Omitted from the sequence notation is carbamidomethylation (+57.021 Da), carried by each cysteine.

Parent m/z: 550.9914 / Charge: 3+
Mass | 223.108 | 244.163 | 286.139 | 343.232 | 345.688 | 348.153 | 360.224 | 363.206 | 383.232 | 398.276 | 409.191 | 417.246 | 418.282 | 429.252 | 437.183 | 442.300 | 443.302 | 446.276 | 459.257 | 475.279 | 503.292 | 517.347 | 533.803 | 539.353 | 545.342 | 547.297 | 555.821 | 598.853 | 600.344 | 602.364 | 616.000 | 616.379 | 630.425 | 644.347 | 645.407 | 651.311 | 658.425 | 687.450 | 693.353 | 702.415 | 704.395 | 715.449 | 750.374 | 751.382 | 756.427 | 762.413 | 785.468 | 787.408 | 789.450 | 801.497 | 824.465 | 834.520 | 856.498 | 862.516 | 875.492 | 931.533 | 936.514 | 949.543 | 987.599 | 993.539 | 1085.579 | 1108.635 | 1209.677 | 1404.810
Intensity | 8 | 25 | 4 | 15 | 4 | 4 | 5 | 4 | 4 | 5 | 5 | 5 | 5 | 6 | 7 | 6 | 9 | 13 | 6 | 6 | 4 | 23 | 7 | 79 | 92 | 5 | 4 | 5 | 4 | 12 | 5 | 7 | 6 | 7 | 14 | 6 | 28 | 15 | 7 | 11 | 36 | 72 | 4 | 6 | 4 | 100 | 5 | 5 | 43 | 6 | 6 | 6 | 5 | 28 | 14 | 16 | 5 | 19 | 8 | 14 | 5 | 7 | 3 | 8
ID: KGIFVIGFSYPVVPK
Chance of being right: 99%
Molecular formula: C83H127N17O18; Monoisotopic mass: 1649.9545 Da; Intensity explained: 64%; Source protein: 2-amino-3-ketobutyrate coenzyme A ligase, mitochondrial (Gcat, O88986); Organism: Mus musculus; Observed mass: 1649.952 Da; Residues whose order the peaks leave open: K1-F4, P14-K15
What each peak is: y2 244.16 | y3 343.23 | internal SYP 348.15 | internal IFV 360.22 | internal GIFV 417.25 | a4 418.28 | b4-17 429.25 | y4 442.30 | b4 446.28 | internal YPVV 459.26 | b9(2+) 475.28 | a5 517.35 | y5 539.35 | b5 545.34 | b6 658.43 | a7 687.45 | y6 702.42 | b13(2+) 704.40 | b7 715.45 | y7 789.45 | a8 834.52 | b8 862.52 | b9-18 931.53 | y8 936.51 | b9 949.54 | y9 993.54 | b11 1209.68

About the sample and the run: The sample is from Mus musculus. The sample: treatment: proximity-dependent biotinylation of Lima1 interactors; extract: anti-biotin antibody enrichment of biotinylated peptides. The proteins were cleaved with trypsin. The instrument used was timsTOF Pro. Peaks come from MaxQuant's processed lists, in which most multiply charged fragments are given as 1+.